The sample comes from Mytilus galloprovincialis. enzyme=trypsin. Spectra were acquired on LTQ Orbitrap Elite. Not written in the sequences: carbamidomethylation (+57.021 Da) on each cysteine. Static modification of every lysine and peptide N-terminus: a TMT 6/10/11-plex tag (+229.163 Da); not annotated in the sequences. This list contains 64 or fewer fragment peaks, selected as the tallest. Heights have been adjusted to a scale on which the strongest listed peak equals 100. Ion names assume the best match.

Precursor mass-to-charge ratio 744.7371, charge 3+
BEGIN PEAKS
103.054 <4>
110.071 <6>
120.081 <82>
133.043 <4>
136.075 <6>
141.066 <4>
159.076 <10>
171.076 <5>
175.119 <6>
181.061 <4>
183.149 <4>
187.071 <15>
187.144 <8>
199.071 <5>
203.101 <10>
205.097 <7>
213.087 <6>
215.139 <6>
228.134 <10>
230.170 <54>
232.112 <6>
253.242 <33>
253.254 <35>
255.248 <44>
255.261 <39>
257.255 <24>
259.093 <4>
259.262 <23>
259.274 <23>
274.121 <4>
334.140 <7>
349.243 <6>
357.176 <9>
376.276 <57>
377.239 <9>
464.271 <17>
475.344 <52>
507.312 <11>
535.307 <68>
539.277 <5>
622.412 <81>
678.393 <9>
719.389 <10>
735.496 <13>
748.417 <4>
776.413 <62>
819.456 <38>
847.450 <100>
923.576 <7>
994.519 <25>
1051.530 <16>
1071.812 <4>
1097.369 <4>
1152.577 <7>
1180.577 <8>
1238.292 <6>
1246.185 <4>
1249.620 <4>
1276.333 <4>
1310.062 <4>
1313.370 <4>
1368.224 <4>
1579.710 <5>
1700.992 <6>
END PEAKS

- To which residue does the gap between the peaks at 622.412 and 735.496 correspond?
  Gap: 113.084 | Match: leucine or isoleucine (L/I) | Residue mass: 113.084

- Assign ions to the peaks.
  y1 +K (376.28), y2 +V (475.34), y3 +F (622.41), y4 +I (735.50), y6 +ST (923.58), b1 +F (377.24), b2 +S (464.27), b3 +A (535.31), b5 +PS (719.39), b6 +G (776.41), b7 +A (847.45), b8 +F (994.52), b10 +GE (1180.58), a1 (349.24), a3 (507.31), a6 (748.42), a7 (819.46), SA-H2O internal (141.07), SA internal (159.08), GE internal (187.07), TI-CO internal (187.14), FG internal (205.10), TI internal (215.14), EE internal (259.09), FGE internal (334.14), immonium F (120.08), intact tag (230.17)

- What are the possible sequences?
  FSAPSGAFGEESTIFVK, probability 0.99

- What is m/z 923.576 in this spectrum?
  m/z 923.576 is due to y6, that is, the last 6 residues (STIFVK), charge 1+.

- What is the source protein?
  Solute carrier family 26, member 5 (MGAL_10B073175, A0A8B6BRP8), residues 35 to 51 (shared; other genes: 1).